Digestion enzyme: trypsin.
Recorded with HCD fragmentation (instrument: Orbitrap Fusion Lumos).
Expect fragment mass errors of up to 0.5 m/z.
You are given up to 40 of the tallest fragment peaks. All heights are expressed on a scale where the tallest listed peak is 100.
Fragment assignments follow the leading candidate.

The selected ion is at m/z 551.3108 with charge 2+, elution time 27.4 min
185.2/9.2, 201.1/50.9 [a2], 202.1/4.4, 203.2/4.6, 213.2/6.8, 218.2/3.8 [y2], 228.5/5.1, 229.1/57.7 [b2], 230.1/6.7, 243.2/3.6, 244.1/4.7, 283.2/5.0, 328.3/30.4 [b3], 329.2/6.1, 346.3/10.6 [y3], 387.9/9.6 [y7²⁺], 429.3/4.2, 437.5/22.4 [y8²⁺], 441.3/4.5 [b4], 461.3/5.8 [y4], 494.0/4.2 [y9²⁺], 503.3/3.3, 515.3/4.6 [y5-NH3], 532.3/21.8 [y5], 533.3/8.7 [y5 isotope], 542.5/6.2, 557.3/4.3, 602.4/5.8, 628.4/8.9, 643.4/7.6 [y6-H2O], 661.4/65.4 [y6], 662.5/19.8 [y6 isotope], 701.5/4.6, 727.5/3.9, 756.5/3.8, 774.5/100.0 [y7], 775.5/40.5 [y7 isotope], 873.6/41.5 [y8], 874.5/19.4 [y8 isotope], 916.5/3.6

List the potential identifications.
DLVIEADKAK
Probability correct: 99%